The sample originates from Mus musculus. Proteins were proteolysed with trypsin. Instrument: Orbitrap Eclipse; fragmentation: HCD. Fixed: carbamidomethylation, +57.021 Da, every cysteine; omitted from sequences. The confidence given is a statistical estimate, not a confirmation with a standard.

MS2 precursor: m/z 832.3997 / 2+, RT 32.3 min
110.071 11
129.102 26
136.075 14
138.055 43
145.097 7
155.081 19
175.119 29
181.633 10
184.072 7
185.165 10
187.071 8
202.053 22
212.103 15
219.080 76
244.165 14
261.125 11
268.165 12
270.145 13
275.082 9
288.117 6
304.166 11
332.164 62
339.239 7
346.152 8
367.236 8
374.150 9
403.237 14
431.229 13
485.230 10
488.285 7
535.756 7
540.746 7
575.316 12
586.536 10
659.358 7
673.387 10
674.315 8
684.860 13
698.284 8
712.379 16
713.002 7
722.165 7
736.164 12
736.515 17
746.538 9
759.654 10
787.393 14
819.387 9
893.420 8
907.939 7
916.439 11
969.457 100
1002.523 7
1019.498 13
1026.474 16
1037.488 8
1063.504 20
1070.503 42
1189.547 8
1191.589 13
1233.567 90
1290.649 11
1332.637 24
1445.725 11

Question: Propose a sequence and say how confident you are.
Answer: AM(+15.99)LVYTPCHSLAER (0.99)

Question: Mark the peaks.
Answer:
| m/z | ion |
|---|---|
| 110.071 | imm H |
| 136.075 | imm Y |
| 155.081 | b2-CH4SO |
| 175.119 | y1 |
| 219.080 | b2 |
| 261.125 | internal M(+15.99)L |
| 268.165 | b3-CH4SO |
| 304.166 | y2 |
| 332.164 | b3 |
| 367.236 | b4-CH4SO |
| 403.237 | a4 |
| 431.229 | b4 |
| 485.230 | y8²⁺ |
| 488.285 | y4 |
| 535.756 | y9²⁺ |
| 575.316 | y5 |
| 712.379 | y6 |
| 969.457 | y8 |
| 1070.503 | y9 |
| 1233.567 | y10 |
| 1332.637 | y11 |
| 1445.725 | y12 |

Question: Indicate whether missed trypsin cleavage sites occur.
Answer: Missed sites: 0.

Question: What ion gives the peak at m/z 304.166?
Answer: Ion y2 is the peak at m/z 304.166: the last 2 residues (ER), charge 1+.